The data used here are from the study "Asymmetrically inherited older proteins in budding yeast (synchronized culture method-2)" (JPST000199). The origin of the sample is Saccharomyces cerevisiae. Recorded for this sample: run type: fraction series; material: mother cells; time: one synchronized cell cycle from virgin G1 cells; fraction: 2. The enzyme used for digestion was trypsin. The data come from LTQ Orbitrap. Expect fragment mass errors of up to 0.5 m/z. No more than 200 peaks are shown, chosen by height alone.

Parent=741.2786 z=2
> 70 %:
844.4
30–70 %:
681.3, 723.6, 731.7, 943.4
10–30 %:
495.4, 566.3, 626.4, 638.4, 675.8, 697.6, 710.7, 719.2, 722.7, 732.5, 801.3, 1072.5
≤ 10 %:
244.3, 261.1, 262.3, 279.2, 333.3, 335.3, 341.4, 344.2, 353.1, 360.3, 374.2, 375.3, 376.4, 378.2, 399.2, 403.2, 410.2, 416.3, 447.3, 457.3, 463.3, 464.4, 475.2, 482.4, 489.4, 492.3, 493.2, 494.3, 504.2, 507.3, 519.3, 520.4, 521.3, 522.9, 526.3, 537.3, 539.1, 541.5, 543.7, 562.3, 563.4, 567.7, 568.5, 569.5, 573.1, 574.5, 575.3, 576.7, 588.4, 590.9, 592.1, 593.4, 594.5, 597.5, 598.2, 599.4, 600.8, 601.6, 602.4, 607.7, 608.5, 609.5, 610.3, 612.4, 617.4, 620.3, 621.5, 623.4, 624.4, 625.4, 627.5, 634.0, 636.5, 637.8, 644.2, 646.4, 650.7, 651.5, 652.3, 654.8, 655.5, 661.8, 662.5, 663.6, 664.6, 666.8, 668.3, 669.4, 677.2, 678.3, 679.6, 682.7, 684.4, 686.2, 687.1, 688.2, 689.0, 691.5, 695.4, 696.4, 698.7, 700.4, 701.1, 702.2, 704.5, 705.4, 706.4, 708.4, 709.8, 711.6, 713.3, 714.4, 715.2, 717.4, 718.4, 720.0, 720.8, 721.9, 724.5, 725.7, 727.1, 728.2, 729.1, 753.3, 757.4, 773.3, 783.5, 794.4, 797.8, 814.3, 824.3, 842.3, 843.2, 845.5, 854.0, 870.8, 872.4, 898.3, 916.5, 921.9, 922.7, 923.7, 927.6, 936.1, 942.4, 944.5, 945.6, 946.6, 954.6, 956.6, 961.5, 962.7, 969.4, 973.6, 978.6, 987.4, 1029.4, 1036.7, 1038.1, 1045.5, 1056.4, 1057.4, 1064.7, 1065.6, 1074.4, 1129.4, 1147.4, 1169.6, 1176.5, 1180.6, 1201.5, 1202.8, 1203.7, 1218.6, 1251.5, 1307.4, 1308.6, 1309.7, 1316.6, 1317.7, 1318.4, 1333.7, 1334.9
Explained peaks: y6 at 844.4; y5 at 681.3; y7 at 943.4; y4 at 566.3; b5 at 638.4; y3 at 495.4; y8 at 1072.5; b6 at 801.3; b4 at 539.1; b7 at 916.5; b5-H2O at 620.3; y9++ at 602.4; b8 at 987.4; b3 at 410.2; b4-H2O at 521.3; b6-H2O at 783.5; y2 at 335.3; y7 isotope at 944.5; y6 isotope at 845.5; b8-H2O at 969.4; b2 at 279.2
First choice: YDMEVYDAC(+57.02)C(+57.02)R (almost certain)
Chemical formula: C60H88N16O22S3 | Matched intensity: 36% | Bond coverage: 8 of 10 | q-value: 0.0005 | Protein's organism: Saccharomyces cerevisiae | Precursor neutral mass: 1480.543 Da